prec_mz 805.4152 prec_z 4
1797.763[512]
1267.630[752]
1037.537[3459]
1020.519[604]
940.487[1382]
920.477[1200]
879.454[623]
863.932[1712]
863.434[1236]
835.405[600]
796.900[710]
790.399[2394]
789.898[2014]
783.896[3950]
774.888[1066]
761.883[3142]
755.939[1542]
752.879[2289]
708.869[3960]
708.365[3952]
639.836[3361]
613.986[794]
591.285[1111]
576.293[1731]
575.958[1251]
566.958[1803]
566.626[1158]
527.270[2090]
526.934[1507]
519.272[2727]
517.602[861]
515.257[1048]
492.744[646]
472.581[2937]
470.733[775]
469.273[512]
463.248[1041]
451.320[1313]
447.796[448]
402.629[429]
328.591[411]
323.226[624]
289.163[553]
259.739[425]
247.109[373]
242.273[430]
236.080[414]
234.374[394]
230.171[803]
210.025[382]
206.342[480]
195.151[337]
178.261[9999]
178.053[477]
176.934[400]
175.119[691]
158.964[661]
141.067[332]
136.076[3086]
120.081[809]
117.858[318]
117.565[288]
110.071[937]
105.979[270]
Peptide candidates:
- (+304.21)-YLRAEPEDHYFLLTEPPLNTPENR (good, 90%)
PTMs: a TMTpro tag on the N-terminus
Error: -1.6 ppm
Explained intensity: 50%
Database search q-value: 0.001
Source protein: Actin-related protein 3 (Actr3, Q99JY9)
Stretches of unproven order: Y1-E5, P6-D8, T14-E15, P17-T20, P21-E22
Peak annotations: y1 = 175.119; y2 = 289.163; y4 = 515.257; y8 = 940.487; y9 = 1037.537; y9²⁺ = 519.272; y11 = 1267.630; b5²⁺ = 469.273; b8²⁺ = 639.836; b9²⁺ = 708.365; b9³⁺ = 472.581; b10²⁺ = 789.898; b10³⁺ = 526.934; b11²⁺ = 863.434; b11³⁺ = 575.958; y9-NH3 = 1020.519; H immonium = 110.071; F immonium = 120.081; Y immonium = 136.076; b10³⁺ M+1 = 527.270; b11³⁺ M+1 = 576.293; b9²⁺ M+1 = 708.869; b10²⁺ M+1 = 790.399; b11²⁺ M+1 = 863.932

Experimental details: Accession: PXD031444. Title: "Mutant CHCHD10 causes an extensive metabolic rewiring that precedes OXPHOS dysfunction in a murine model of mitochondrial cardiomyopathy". Sample: Mus musculus. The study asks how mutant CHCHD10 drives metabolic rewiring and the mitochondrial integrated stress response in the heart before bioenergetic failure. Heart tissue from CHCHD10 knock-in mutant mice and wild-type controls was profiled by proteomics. Recorded for this sample: material: heart. Proteins were subjected to digestion with trypsin. Acquisition: HCD on Orbitrap Fusion Lumos.